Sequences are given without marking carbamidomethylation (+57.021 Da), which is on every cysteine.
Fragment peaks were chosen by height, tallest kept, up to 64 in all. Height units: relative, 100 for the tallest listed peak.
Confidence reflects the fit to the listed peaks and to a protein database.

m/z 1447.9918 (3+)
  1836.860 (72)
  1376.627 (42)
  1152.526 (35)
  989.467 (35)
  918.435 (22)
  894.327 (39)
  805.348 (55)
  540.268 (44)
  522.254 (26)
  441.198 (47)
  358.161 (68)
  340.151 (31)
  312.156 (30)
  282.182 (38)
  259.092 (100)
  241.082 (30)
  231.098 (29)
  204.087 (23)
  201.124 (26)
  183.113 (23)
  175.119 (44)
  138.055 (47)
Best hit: EEVVTVGNSVDQGLGQPTADSCFDPYTVSHYAIGEEWER (confidence 0.60) or none of these (confidence 0.40)
Labelled peaks:
m/z 175.119: y1
m/z 183.113: VT-H2O internal
m/z 201.124: VT internal
m/z 231.098: a2
m/z 241.082: b2-H2O
m/z 259.092: b2
m/z 340.151: b3-H2O
m/z 358.161: b3
m/z 540.268: b5-H2O
m/z 805.348: y6
m/z 918.435: y7
m/z 989.467: y8
m/z 1152.526: y9
m/z 1376.627: y11
m/z 1836.860: y15

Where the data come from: Species of origin: Equus caballus. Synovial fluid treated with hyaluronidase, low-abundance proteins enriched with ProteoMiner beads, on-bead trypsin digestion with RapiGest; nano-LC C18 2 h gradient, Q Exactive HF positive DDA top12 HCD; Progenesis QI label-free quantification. Sample conditions: material: synovial fluid; health: healthy; collection: post mortem, abattoir; extract: ProteoMiner low-abundance protein enrichment, on-bead tryptic digest. For digestion, trypsin was used.